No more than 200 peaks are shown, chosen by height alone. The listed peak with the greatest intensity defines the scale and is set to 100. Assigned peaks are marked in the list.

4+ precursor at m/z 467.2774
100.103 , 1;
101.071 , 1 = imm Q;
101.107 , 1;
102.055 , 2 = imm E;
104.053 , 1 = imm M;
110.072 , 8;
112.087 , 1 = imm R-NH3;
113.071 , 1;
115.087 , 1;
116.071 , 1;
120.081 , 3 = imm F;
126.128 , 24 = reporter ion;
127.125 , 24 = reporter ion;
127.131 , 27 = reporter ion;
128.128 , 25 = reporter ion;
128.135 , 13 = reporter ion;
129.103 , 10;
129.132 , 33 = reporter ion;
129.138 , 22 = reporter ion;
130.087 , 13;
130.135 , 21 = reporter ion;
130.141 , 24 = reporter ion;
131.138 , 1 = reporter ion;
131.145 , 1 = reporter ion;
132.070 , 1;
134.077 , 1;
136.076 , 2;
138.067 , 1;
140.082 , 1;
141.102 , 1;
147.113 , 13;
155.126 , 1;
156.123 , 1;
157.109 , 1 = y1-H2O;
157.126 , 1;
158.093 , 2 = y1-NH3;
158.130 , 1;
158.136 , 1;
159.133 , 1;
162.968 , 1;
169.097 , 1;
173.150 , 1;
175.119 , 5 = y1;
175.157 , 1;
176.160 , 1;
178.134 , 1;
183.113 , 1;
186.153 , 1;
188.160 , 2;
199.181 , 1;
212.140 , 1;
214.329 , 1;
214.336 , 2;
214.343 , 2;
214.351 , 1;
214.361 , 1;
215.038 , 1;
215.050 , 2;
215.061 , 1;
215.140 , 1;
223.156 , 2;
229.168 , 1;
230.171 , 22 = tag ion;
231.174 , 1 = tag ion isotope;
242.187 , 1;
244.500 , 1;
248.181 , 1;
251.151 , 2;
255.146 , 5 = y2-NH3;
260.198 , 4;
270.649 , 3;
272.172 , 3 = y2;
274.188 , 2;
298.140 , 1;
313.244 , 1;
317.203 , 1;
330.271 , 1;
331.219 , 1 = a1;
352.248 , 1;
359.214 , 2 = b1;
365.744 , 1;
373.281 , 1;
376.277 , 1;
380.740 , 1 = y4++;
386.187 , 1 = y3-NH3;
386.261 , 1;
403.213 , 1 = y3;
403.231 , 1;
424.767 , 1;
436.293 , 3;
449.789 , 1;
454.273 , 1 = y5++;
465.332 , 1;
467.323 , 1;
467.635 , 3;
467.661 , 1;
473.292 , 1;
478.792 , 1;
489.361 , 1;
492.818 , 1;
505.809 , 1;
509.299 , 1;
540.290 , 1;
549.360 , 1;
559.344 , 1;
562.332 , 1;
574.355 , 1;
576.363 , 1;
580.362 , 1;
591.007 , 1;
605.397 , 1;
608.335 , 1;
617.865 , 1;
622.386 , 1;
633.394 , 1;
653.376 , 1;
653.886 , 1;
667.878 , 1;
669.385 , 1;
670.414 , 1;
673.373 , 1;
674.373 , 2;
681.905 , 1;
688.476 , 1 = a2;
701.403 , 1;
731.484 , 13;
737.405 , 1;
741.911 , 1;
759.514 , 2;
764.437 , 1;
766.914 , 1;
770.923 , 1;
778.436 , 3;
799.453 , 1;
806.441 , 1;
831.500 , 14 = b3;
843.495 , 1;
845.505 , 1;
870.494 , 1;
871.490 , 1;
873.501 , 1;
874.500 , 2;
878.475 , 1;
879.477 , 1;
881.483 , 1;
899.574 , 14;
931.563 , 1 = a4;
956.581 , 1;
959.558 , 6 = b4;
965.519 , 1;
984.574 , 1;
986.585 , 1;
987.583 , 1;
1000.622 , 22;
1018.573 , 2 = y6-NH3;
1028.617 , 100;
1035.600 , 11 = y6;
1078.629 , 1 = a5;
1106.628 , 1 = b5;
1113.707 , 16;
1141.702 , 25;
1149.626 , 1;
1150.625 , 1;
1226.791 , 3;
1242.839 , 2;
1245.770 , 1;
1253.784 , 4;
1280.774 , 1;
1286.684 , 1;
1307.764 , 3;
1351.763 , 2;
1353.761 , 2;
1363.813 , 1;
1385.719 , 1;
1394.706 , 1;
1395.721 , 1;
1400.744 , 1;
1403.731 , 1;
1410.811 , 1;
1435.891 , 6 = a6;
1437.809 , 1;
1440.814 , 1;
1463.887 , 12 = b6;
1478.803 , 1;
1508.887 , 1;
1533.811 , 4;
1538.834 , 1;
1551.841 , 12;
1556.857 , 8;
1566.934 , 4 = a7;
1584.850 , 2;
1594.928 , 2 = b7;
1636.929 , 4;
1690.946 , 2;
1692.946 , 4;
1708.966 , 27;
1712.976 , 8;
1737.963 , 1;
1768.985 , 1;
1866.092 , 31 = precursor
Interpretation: [+229.1629]-EK[+229.1629]DQFK[+229.1629]MPR (fairly high, 90%)
Modifications: a TMT 6/10/11-plex tag on the N-terminus, a TMT 6/10/11-plex tag on K2 and a TMT 6/10/11-plex tag on K6; Explained intensity: 45%; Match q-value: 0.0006; Species: Homo sapiens; Residues the ladder does not order: K2-D3

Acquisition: Taxonomy: Homo sapiens. Sample details: strain: iPSC line with NKX2-1 GFP and SFTPC tdTomato reporters; material: iPSC-derived alveolar epithelial type 2 cells; genotype: doxycycline-inducible KRAS G12D in AAVS1; extract: whole proteome; tmt mix: doxycycline vs vehicle. The digesting enzyme was trypsin. Note that the instrument was Q Exactive HF-X. Where isotope peaks gave a fragment's charge, it was converted to its singly charged m/z.